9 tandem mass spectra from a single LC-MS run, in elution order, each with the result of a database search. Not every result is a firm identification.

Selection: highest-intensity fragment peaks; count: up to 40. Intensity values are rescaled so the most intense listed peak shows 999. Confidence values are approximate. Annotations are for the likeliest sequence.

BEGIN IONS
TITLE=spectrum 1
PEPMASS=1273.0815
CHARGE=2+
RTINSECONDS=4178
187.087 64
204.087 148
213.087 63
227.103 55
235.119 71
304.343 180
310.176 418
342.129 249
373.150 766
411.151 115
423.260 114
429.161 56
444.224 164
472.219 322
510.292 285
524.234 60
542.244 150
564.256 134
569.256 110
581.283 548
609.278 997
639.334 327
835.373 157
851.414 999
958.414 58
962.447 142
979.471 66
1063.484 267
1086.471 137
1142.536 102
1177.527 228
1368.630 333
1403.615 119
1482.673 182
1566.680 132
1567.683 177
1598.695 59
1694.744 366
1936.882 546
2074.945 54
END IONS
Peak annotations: no assignments
Peptide call: no reliable match

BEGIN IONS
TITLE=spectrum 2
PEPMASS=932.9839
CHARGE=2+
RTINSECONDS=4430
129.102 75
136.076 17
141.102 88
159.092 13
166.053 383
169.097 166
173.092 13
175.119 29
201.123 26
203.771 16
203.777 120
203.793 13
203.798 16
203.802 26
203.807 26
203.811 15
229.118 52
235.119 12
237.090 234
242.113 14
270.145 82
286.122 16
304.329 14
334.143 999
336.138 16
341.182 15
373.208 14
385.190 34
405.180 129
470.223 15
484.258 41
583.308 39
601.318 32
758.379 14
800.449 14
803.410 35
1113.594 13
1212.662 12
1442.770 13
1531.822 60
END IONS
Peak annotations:
166.053  y1 +M(ox)
237.090  y2 +A
334.143  y3 +P
405.180  y4 +A
229.118  b2 +VE
601.318  b6
1113.594  b11
1212.662  b12 +V
1531.822  b15 +TFA
173.092  y2-CH4SO
270.145  y3-CH4SO
341.182  y4-CH4SO
470.223  b5-H2O
583.308  b6-H2O
1442.770  b14-H2O
201.123  a2
141.102  int. AP-CO
169.097  int. AP
286.122  int. PGM
373.208  int. TGTL
385.190  int. PGMV
484.258  int. PGMVV
Peptide call: VETGTLKPGMVVTFAPAM(ox)
How sure: 0.85

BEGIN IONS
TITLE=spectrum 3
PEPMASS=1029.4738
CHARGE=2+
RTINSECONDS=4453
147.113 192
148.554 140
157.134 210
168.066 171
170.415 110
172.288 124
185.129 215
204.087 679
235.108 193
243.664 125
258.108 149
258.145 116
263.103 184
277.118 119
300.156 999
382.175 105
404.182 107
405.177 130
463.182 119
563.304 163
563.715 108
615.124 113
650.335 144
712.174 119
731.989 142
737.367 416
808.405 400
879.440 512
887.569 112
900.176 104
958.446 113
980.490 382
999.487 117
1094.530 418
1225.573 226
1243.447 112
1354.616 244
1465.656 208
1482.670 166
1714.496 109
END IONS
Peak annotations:
147.113  y1 +K
563.304  y5
650.335  y6 +S
737.367  y7 +S
808.405  y8 +A
879.440  y9 +A
980.490  y10 +T
1094.530  y11 +N
1225.573  y12 +M
1354.616  y13 +E
1482.670  y14 +Q
185.129  b2 +AL
300.156  b3 +D
258.145  y2-H2O
1465.656  y14-NH3
157.134  a2
235.108  int. DF-CO
258.108  int. EQ
263.103  int. DF
277.118  int. FE
405.177  int. FEQ
Peptide call: ALDFEQEMNTAASSSSLEK
How sure: 0.99

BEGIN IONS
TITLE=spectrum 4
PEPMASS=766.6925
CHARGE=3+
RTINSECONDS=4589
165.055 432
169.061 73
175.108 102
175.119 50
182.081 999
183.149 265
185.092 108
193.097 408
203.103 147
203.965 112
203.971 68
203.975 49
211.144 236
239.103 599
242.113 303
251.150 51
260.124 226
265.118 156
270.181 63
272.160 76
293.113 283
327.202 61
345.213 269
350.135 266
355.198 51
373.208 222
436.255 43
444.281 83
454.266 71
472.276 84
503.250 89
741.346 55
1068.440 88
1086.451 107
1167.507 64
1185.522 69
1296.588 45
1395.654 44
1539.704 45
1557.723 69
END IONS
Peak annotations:
182.081  y1 +Y
239.103  y2 +G
741.346  y6
203.103  b2 +TT
260.124  b3 +G
373.208  b4 +I
472.276  b5 +V
1557.723  b16
350.135  y3-H2O
185.092  b2-H2O
242.113  b3-H2O
355.198  b4-H2O
454.266  b5-H2O
1539.704  b16-H2O
175.108  a2
345.213  a4
444.281  a5
183.149  int. PI-CO
211.144  int. PI
265.118  int. YE-CO
270.181  int. GIV
272.160  int. TGI
293.113  int. YE
503.250  int. PIYE
Peptide call: TTGIVMDSGDGVSHTVPIYEGY
How sure: 0.90

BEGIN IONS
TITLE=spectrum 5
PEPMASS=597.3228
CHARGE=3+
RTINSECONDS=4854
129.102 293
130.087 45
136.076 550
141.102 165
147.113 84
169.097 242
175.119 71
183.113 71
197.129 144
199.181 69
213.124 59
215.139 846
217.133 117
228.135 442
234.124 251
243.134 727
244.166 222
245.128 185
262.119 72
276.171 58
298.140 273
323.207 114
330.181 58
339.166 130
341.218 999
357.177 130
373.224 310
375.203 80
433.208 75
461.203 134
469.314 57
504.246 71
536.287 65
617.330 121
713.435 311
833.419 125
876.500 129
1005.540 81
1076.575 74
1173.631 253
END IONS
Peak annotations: no assignments
Peptide call: no confident match

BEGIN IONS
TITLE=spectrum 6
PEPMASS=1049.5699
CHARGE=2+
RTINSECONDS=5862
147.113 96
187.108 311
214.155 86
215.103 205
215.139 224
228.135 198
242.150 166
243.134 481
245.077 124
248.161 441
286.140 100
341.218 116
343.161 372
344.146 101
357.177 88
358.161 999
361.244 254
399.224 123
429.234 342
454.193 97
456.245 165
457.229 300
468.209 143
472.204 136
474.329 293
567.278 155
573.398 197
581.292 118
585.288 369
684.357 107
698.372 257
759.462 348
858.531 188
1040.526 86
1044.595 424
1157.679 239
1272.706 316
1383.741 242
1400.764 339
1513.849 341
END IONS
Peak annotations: no assignments
Peptide call: unassigned

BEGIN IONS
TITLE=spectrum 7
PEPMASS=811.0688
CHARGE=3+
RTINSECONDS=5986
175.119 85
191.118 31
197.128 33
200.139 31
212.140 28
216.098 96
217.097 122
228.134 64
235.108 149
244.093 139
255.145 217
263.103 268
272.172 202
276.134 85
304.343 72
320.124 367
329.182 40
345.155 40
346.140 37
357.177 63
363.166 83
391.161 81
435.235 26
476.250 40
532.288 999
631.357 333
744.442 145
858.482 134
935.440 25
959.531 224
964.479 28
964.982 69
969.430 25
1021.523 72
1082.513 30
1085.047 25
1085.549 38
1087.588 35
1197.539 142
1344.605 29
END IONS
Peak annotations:
175.119  y1 +R
272.172  y2 +P
435.235  y3 +Y
532.288  y4 +P
631.357  y5 +V
744.442  y6 +L
858.482  y7 +N
959.531  y8 +T
1087.588  y9 +Q
964.479  y16++
1085.047  y19++ +GAL
263.103  b2 +FD
320.124  b3 +G
391.161  b4 +A
1197.539  b11
1344.605  b12 +F
255.145  y2-NH3
235.108  a2
363.166  a4
197.128  int. VP
200.139  int. LN-CO
216.098  int. TN
228.134  int. LN
244.093  int. DGA
276.134  int. FQ
329.182  int. TNL
357.177  int. DGAL
1085.549  y19++ iso1
Peptide call: FDGALNVDITEFQTNLVPYPR with a sodium ion in place of a proton (+21.982 Da); the site is not settled
How sure: 0.45
Also possible: FDGALNVDLTEFQTNLVPYPR plus a sodium ion in place of a proton (+21.982 Da), site not determined, 0.45
These differ only by I and L, which have the same mass.

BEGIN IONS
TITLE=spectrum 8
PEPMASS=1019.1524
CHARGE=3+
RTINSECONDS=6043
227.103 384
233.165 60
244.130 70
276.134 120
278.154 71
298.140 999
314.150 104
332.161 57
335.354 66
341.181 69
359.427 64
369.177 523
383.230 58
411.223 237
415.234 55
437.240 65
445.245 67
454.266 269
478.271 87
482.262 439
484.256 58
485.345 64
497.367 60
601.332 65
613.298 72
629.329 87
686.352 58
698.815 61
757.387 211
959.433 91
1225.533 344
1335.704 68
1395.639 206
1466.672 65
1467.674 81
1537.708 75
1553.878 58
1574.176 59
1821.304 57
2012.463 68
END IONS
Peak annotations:
278.154  y2 +MK
478.271  y4 +SI
959.433  y8
1225.533  y10 +HE
1395.639  y12 +GI
1466.672  y13 +A
1537.708  y14 +A
298.140  b3 +APE
369.177  b4 +A
482.262  b5 +L
629.329  b6 +F
757.387  b7 +Q
341.181  a4
454.266  a5
601.332  a6
227.103  int. PE
276.134  int. FQ
314.150  int. PSF-H2O
332.161  int. PSF
411.223  int. PEAL
445.245  int. PSFL
686.352  int. PEALFQ
1467.674  y13 iso1
Peptide call: APEALFQPSFLGMEAAGIHETCYNSIMK
How sure: 0.90

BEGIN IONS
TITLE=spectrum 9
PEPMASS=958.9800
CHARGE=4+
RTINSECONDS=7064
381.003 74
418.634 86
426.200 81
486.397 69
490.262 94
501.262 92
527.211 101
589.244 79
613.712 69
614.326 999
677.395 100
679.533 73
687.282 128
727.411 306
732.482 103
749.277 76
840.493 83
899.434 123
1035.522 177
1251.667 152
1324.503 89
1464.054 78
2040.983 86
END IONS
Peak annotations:
614.326  y5
727.411  y6 +L
840.493  y7 +L
1251.667  y11
687.282  b6
899.434  b8 +LV
Peptide call: DIDEDVLVETLSPEEIADLN(deam)AAIDPENALLPVNER
How sure: 0.30
Also possible: DIDEDVLVETLSPEEIADLNAAIDPENALLPVNER picked at isotope +1, 0.30
The extra dalton could be deamidation or an isotope peak.

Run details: Digestion protease: trypsin. Instrument = Q Exactive.